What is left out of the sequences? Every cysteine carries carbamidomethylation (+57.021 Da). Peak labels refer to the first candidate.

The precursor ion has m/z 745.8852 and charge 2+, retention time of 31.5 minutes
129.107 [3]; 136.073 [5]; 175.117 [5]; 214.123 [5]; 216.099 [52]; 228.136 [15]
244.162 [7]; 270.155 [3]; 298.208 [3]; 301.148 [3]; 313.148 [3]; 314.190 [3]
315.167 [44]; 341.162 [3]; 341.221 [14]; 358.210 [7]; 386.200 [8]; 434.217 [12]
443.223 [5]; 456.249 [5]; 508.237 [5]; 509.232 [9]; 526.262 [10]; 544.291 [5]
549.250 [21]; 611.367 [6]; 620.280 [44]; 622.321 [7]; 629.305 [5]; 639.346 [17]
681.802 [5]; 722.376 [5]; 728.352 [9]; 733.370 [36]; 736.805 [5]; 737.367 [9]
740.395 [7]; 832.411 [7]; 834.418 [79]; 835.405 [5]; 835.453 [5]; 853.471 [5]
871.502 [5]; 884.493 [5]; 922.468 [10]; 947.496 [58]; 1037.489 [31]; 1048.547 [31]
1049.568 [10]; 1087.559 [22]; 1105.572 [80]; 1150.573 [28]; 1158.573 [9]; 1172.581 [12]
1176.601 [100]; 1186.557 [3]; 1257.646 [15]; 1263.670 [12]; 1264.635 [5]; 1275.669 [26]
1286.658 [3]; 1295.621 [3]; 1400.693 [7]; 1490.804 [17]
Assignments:
y11: 1176.601
y10: 1105.572
y7: 834.418
y8: 947.496
b2: 216.099
b3: 315.167
y5: 620.280
y6: 733.370
y9: 1048.547
y12: 1275.669
y10-H2O: 1087.559
y4: 549.250
b7-H2O: 639.346
VAG internal: 228.136
y12-H2O: 1257.646
y3: 434.217
b6-H2O: 526.262
prec-NH3(2+): 737.367
y11-H2O: 1158.573
b4: 386.200
a4: 358.210
b8-H2O: 740.395
y1: 175.117
b5: 443.223
y10-H2O(2+): 544.291
b9-H2O: 853.471
b9: 871.502
Leading candidate: TNVAGTLTLADVCR, almost certain
Elemental formula: C61H107N19O22S
Calculated monoisotopic mass: 1489.7559 Da
Precursor error: -0.0 ppm
Intensity explained: 72%
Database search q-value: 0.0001
Observed mass: 1489.756 Da
Residues the ladder does not order: T1-N2, V12-C13

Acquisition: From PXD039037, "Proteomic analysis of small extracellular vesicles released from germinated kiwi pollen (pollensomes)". The sample analysed here came from Actinidia chinensis. Sample details: material: extracellular vesicles from pollen; treatment: germinated pollen; medium: germination medium (10% sucrose, boric acid, calcium nitrate). Protease: trypsin. What were the spectra measured on? TripleTOF 6600.